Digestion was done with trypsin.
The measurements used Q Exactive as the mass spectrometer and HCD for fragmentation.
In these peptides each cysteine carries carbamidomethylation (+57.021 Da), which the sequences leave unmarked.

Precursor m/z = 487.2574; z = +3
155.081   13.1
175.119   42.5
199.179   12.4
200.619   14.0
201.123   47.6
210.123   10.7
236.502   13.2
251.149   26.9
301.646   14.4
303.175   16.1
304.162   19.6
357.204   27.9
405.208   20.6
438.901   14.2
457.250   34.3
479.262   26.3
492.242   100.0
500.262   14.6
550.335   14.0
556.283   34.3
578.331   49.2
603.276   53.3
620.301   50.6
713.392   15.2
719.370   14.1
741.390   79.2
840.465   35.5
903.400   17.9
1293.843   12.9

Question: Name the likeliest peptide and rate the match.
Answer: {"DLIHVYVQSTER": "99%"}

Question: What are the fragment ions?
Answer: y1 175.12 | a2 201.12 | internal IH 251.15 | y5-H2O++ 301.65 | y2 304.16 | y3 405.21 | b4 479.26 | y4 492.24 | a5 550.34 | b5 578.33 | y5-NH3 603.28 | y5 620.30 | y6 719.37 | b6 741.39 | b7 840.47

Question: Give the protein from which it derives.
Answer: Mannose-1-phosphate guanyltransferase (mpg, O66933), residues 800 to 811.

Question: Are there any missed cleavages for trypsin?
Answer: None were missed.

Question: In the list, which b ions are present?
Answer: b4, b5, b6 and b7.